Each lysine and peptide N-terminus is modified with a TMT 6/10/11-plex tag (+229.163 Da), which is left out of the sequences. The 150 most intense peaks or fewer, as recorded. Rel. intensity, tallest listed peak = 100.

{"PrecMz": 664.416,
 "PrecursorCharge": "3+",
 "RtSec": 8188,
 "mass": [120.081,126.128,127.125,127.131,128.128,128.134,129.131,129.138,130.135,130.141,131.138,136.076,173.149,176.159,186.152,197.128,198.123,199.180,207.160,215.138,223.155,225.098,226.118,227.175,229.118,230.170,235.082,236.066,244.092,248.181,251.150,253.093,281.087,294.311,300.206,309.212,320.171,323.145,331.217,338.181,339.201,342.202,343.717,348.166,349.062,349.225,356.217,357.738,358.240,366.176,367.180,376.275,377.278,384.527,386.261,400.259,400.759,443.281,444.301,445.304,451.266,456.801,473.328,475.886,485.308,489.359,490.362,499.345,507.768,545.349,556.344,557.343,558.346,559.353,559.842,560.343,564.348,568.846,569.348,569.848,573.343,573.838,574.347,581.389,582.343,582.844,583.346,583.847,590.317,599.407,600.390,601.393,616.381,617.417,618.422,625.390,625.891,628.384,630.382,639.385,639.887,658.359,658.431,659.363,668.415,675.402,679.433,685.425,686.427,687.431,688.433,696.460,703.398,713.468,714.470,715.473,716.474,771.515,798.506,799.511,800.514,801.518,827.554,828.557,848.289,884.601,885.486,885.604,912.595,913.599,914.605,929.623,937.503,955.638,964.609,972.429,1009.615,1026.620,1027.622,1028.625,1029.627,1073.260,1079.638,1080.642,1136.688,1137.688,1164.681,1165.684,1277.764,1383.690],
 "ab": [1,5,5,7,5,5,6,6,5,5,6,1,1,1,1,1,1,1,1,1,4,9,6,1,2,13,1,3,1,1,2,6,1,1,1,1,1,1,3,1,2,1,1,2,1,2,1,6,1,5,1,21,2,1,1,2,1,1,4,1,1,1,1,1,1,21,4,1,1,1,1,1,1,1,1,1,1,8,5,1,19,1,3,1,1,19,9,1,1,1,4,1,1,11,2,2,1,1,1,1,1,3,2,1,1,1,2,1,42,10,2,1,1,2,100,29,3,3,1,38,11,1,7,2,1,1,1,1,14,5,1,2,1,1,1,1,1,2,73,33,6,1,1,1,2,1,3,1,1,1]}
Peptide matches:
* TLELIIDHLPQLK - 99%
Mods: only the fixed ones; Calculated monoisotopic mass: 1990.2232 Da; Share of listed intensity explained: 90%; Bond coverage: 12 of 12; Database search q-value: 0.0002; Observed mass: 1990.226 Da
Peak assignments:
126.128 → tag reporter
127.125 → tag reporter
127.131 → tag reporter
128.128 → tag reporter
128.134 → tag reporter
129.131 → tag reporter
129.138 → tag reporter
130.135 → tag reporter
130.141 → tag reporter
131.138 → tag reporter
198.123 → int. PQ-CO
199.180 → int. LI-CO
223.155 → int. HL-CO
225.098 → int. DH-CO
226.118 → int. PQ
227.175 → int. LI
229.118 → int. ID
230.170 → cleaved tag
251.150 → int. HL
253.093 → int. DH
309.212 → y3(2+)
331.217 → b1
339.201 → int. LPQ
342.202 → int. IID
349.225 → y4-NH3(2+)
356.217 → int. LEL
357.738 → y4(2+)
358.240 → y4(2+)+i
366.176 → int. IDH
367.180 → int. IDH+i
376.275 → y1
377.278 → y1+i
444.301 → b2
445.304 → b2+i
489.359 → y2
490.362 → y2+i
545.349 → a3
573.343 → b3
574.347 → b3+i
582.844 → b8(2+)
583.346 → b8(2+)+i
583.847 → b8(2+)+2i
599.407 → y3-H2O
600.390 → y3-NH3
601.393 → y3-NH3+i
617.417 → y3
618.422 → y3+i
630.382 → b9-H2O(2+)
639.385 → b9(2+)
639.887 → b9(2+)+i
658.431 → a4
668.415 → b4-H2O
686.427 → b4
687.431 → b4+i
688.433 → b4+2i
696.460 → y4-H2O
714.470 → y4
715.473 → y4+i
716.474 → y4+2i
771.515 → a5
799.511 → b5
800.514 → b5+i
801.518 → b5+2i
827.554 → y5
828.557 → y5+i
884.601 → a6
885.604 → a6+i
912.595 → b6
913.599 → b6+i
914.605 → b6+2i
964.609 → y6
1009.615 → b7-H2O
1027.622 → b7
1028.625 → b7+i
1029.627 → b7+2i
1079.638 → y7
1080.642 → y7+i
1136.688 → a8
1137.688 → a8+i
1164.681 → b8
1165.684 → b8+i
1277.764 → b9

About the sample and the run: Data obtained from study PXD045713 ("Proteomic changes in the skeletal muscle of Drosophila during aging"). The sample under study is from Drosophila melanogaster. Conditions of this sample: run type: fraction series; strain: w1118; material: thorax (skeletal muscle), male; mixed conditions: age 1 week and 8 weeks; fraction: 9. The protein sample was treated with trypsin for digestion. Setup: Orbitrap Fusion, HCD.